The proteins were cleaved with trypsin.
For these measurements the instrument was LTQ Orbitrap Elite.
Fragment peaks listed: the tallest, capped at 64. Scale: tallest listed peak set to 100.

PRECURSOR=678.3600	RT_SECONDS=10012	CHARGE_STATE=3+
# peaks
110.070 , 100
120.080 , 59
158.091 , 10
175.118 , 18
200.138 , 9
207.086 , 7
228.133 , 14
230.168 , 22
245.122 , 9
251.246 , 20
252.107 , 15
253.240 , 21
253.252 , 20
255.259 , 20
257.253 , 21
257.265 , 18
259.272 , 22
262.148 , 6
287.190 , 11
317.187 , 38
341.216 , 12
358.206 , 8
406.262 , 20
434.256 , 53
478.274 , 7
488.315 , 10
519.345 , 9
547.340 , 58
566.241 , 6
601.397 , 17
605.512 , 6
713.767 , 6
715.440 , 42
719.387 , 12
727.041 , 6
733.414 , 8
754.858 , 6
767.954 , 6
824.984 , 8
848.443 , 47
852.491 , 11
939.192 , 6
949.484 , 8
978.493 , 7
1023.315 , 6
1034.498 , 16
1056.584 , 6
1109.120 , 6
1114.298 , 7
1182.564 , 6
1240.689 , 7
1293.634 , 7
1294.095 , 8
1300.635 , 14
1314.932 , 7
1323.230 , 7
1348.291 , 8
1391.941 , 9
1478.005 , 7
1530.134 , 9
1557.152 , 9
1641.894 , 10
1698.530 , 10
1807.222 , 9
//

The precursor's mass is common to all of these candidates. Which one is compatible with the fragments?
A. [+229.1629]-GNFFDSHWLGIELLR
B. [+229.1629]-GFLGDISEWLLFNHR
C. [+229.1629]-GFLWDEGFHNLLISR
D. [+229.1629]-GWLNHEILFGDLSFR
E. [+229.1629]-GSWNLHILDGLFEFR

Candidate C, [+229.1629]-GFLWDEGFHNLLISR. The counts of b and y ions that match are 3 for A, 5 for B, 13 for C, 2 for D and 2 for E.

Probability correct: 99%
Marked peaks:
175.118  y1
262.148  y2
488.315  y4
601.397  y5
715.440  y6
852.491  y7
1056.584  y9
287.190  b1
434.256  b2
547.340  b3
733.414  b4
848.443  b5
1034.498  b7
158.091  y1-NH3
245.122  y2-NH3
358.206  y3-NH3
406.262  a2
519.345  a3
200.138  int(NL-CO)
228.133  int(NL)
252.107  int(HN)
341.216  int(NLL)
478.274  int(HNLL)
110.070  imm(H)
120.080  imm(F)
230.168  whole tag